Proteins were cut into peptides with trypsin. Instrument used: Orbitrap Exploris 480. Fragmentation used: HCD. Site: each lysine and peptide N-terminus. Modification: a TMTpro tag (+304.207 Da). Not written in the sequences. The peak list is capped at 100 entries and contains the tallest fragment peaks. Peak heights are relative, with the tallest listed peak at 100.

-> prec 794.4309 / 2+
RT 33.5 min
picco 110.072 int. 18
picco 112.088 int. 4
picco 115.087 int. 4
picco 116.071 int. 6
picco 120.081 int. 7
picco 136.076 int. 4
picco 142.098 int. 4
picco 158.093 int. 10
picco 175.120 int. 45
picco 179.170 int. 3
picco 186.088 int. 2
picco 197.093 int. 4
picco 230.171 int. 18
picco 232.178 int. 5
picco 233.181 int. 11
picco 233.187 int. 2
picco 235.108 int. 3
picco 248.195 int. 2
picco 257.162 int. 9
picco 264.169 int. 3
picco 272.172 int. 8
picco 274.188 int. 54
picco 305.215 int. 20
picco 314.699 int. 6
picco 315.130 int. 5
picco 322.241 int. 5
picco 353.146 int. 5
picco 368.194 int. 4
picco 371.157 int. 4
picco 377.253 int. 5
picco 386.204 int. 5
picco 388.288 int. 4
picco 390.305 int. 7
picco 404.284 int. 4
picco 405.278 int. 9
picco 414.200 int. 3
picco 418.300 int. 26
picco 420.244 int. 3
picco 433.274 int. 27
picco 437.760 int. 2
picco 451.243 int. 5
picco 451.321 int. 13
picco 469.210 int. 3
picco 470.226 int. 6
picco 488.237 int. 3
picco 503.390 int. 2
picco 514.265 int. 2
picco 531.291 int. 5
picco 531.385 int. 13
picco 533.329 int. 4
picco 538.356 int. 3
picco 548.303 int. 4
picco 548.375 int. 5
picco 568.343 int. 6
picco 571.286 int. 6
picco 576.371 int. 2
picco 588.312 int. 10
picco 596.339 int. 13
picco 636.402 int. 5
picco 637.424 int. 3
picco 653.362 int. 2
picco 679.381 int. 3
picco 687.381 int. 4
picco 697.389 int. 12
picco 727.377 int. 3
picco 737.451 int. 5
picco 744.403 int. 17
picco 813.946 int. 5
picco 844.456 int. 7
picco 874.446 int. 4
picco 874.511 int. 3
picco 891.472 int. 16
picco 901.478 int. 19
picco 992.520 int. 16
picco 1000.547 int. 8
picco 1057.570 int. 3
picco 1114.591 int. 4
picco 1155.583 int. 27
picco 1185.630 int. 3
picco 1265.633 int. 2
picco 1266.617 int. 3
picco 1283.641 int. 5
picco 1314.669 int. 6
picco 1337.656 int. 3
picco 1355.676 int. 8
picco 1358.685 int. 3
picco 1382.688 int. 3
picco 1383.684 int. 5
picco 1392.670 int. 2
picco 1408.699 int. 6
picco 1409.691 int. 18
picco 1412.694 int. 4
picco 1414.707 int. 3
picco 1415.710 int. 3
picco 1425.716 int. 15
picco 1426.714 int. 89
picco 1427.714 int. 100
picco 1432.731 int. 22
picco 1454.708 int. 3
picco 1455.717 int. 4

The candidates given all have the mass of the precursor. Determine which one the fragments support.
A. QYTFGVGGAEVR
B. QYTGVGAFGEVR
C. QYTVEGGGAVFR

A, QYTFGVGGAEVR. Count the b and y ions that match: 19 for A, 11 for B and 7 for C.

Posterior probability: 0.99
Labelled peaks: imm R-NH3 = 112.088, imm F = 120.081, imm Y = 136.076, y1-NH3 = 158.093, y1 = 175.120, internal-GGA = 186.088, y2-NH3 = 257.162, y2 = 274.188, intact tag = 305.215, internal-GGAE = 315.130, y3-NH3 = 386.204, a1 = 405.278, b1 = 433.274, internal-YTFG = 469.210, y5-NH3 = 514.265, y5 = 531.291, a2 = 568.343, y6-NH3 = 571.286, y6 = 588.312, b2 = 596.339, b3-H2O = 679.381, y7 = 687.381, b3 = 697.389, y8-NH3 = 727.377, y8 = 744.403, b4 = 844.456, y9-NH3 = 874.446, y9 = 891.472, b5 = 901.478, y10 = 992.520, b6 = 1000.547, b7 = 1057.570, b8 = 1114.591, y11 = 1155.583, b9 = 1185.630, b10 = 1314.669